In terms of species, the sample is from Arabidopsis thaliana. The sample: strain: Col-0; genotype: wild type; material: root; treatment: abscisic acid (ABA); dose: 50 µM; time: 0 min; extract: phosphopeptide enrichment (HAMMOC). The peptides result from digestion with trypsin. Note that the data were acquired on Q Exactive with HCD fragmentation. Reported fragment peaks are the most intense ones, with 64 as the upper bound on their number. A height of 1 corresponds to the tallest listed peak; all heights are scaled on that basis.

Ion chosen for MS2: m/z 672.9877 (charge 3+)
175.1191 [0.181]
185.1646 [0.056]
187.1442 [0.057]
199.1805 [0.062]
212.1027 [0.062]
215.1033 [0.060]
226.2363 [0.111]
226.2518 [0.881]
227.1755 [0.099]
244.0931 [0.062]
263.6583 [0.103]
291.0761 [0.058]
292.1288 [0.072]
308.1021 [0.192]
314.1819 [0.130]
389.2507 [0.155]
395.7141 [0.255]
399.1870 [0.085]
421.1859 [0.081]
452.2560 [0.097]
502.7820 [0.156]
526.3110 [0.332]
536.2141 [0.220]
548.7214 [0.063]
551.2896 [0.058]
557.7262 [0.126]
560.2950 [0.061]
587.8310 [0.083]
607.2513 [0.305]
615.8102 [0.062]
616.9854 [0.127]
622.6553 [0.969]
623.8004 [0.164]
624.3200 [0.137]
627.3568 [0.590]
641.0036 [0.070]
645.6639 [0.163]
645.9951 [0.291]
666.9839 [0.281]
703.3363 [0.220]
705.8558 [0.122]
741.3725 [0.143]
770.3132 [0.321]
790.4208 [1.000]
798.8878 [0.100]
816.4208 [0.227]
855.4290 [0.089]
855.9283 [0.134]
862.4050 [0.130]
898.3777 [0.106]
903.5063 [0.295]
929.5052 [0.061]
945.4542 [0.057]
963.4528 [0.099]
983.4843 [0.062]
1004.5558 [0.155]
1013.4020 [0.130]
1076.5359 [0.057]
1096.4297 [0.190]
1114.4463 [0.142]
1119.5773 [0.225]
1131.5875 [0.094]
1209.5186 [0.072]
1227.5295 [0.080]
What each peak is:
790.4208	y6
622.6553	y15+++
627.3568	y5
526.3110	y4
770.3132	b6
607.2513	b5
903.5063	y7
666.9839	parent-H2O+++
395.7141	y6++
1119.5773	y9
536.2141	b4
308.1021	b2
1096.4297	b9-H2O
175.1191	y1
502.7820	y8++
1004.5558	y8
389.2507	y3
741.3725	y12++
1114.4463	b9
624.3200	y10++
855.9283	y14++ isotope
1013.4020	b8
314.1819	y5++
557.7262	b9++
705.8558	y11++
898.3777	b7
263.6583	y4++
798.8878	y13++
452.2560	y7++
855.4290	y14++
421.1859	b3
1227.5295	b10
292.1288	int YQ
1209.5186	b10-H2O
548.7214	b9-H2O++
615.8102	y10-NH3++
244.0931	int QD
560.2950	y9++
291.0761	b2-NH3
551.2896	y9-H2O++
Peptide matches:
- C(triox)RIDAYQDTLYTHTLR 0.90
Modified residues: trioxidation on C1
Elemental formula: C85H133N25O30S
Calculated mass: 2015.9371 Da
Intensity explained: 70%
Backbone bonds with an ion: 14 of 15